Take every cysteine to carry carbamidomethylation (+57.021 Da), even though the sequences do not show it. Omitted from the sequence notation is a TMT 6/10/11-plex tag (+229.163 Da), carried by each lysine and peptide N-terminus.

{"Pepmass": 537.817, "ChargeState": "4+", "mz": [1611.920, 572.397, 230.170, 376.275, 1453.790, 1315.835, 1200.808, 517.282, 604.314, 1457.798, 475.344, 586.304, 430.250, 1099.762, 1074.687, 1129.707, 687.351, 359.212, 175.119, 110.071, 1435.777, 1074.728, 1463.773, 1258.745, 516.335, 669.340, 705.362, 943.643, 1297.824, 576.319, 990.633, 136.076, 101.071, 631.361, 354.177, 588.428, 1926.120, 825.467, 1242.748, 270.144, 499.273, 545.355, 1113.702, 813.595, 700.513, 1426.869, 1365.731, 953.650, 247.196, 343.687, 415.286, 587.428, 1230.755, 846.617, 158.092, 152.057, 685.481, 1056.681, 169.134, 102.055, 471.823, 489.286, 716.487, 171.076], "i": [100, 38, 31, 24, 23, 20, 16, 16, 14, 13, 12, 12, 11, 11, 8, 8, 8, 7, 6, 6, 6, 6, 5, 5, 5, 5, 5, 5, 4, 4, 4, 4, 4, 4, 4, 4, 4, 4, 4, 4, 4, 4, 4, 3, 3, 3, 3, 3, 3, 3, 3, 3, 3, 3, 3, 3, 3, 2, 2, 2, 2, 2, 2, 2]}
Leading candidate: EASSTQDTGKLPVK, confident, 99%
PTMs: only the fixed ones; Calculated mass: 2147.2406 Da; Share of listed intensity explained: 50%; Bonds covered: 12 of 13; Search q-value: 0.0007
Labelled peaks: 101.071 -> imm Q, 102.055 -> imm E, 230.170 -> cleaved tag, 359.212 -> b1, 376.275 -> y1, 430.250 -> b2, 475.344 -> y2, 489.286 -> a3, 499.273 -> b3-H2O, 516.335 -> internal-TGK, 517.282 -> b3, 572.397 -> y3, 576.319 -> a4, 586.304 -> b4-H2O, 604.314 -> b4, 631.361 -> internal-DTGK, 685.481 -> y4, 687.351 -> b5-H2O, 705.362 -> b5, 1099.762 -> y6, 1200.808 -> y7, 1297.824 -> y8-H2O, 1315.835 -> y8, 1426.869 -> y9-NH3, 1435.777 -> a10, 1463.773 -> b10

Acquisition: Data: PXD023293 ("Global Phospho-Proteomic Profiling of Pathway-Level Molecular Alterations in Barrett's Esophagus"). Sample organism: Homo sapiens. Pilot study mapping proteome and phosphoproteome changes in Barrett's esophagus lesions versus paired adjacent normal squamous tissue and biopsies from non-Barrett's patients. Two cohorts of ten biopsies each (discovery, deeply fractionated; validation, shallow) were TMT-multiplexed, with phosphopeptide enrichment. Conditions of this sample: material: esophageal biopsy; multiplexed: Barrett's esophagus, paired adjacent normal and non-Barrett's control biopsies. The sample was digested using trypsin. The instrument was Q Exactive HF-X. Fragment m/z values are singly charged equivalents where a charge could be assigned, and as recorded otherwise.